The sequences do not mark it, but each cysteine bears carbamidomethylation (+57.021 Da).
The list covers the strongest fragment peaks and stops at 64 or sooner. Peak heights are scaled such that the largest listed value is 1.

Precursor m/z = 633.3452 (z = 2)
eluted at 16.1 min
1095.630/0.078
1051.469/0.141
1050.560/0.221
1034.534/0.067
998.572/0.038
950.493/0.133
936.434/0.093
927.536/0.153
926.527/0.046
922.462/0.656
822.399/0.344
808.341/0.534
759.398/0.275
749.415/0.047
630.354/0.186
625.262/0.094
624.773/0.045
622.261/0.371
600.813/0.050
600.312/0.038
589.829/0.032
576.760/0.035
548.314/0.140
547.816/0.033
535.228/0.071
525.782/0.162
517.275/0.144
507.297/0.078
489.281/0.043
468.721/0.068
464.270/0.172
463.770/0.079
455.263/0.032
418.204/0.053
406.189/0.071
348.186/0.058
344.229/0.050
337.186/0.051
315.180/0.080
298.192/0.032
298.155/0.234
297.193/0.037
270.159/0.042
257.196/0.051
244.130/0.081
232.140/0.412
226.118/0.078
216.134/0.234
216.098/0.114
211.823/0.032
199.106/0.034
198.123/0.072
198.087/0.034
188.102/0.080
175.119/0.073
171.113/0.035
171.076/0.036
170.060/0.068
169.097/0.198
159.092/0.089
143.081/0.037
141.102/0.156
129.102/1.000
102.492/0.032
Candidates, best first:
  SKKYEIVADGR - 0.99
Mods: none; Elemental formula: C55H92N16O18; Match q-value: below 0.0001; Source protein: Titin (Ttn, A2ASS6); Residues: 14116-14126; Order taken from the database: A8-D9
Fragment matches:
  175.12 y1
  198.12 b2-18
  199.11 b2-17
  216.13 b2
  232.14 y2
  344.23 b3
  418.20 y4
  489.28 b4-18
  507.30 b4
  517.28 y5
  525.78 y9^2+
  589.83 y10^2+
  630.35 y6
  749.42 b6
  759.40 y7
  922.46 y8
  1050.56 y9
Apparently also in the isolation window: NTDKWSECAR, 2+, precursor 633.78. Ions: b2 216.10, y3 406.19, y4 535.23, y5 622.26, y6 808.34, y7 936.43

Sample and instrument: Source species: Mus musculus. The study examines brain proteome changes in a creatine transporter (Slc6a8) knockout mouse model of creatine transporter deficiency and the effect of intranasal dodecyl creatine ester treatment. Label-free proteomics was done on cortex, hippocampus, cerebellum, brain stem and muscle from wild-type, vehicle-treated knockout and treated knockout mice (8 per group). This run set holds vehicle-treated knockout and wild-type mice. Proteins were digested with trypsin. Peptides were fragmented with HCD and the spectra were recorded on Q Exactive HF.